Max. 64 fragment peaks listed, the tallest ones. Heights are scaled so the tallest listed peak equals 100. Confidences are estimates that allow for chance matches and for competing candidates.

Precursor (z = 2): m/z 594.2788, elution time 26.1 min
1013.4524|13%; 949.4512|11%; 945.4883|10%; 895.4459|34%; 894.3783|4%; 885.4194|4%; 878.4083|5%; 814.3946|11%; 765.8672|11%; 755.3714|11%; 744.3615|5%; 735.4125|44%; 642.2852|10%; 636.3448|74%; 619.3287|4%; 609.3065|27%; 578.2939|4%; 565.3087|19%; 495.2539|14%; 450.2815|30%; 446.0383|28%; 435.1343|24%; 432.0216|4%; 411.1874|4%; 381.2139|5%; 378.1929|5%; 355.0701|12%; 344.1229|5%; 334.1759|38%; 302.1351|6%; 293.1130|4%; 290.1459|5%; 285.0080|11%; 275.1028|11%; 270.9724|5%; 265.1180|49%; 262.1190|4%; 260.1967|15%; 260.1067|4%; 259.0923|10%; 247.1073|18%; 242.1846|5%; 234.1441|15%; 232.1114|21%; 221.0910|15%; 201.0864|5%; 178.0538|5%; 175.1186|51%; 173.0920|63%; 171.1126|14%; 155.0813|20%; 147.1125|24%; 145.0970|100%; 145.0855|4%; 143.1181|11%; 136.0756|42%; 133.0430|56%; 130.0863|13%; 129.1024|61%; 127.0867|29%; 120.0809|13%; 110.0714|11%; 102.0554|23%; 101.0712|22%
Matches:
  EYC[Carbamidomethyl]VADFKR	99%
Molecular formula: C52H78N14O16S; Intensity explained: 38%; Observed mass: 1186.543 Da
Ions assigned:
636.34	y5
133.04	immonium C(cam)
175.12	y1
265.12	a2
735.41	y6
136.08	immonium Y
895.45	y7
450.28	y3
435.13	b3-H2O
102.06	a1
565.31	y4
120.08	immonium F
275.10	b2-H2O
293.11	b2

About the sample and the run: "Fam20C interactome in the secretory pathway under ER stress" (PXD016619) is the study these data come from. The specimen is from Homo sapiens. The sample: strain: HepG2; material: cells; genotype: FLAG-tagged Fam20C overexpression; extract: anti-FLAG immunoprecipitation, in-gel digest. enzyme=trypsin. Run on Q Exactive, fragmented with HCD.